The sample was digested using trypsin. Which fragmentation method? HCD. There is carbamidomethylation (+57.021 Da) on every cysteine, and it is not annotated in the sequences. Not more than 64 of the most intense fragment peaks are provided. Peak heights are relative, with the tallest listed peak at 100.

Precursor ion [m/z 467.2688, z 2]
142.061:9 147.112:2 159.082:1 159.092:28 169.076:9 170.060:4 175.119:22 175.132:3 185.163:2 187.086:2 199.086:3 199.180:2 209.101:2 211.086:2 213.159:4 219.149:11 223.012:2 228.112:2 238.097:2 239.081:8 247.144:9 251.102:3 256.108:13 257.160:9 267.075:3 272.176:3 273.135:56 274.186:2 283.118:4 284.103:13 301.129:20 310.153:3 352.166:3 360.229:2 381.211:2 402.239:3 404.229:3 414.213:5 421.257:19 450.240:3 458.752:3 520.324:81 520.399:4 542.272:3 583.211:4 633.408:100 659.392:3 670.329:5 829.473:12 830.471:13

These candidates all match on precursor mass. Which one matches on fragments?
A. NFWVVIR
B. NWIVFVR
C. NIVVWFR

Candidate B, NWIVFVR. b and y ion matches: 1 for A, 7 for B and 1 for C.

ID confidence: very strong
Ions assigned:
ion	m/z
Imm-W	159.09
y1	175.12
int(IV-CO)	185.16
int(IV)	213.16
int(VF-CO)	219.15
int(VF)	247.14
y2-NH3	257.16
a2	273.14
y2	274.19
b2-H2O	283.12
b2-NH3	284.10
b2	301.13
int(IVF)	360.23
y3-NH3	404.23
b3	414.21
y3	421.26
p-NH3++	458.75
y4	520.32
y5	633.41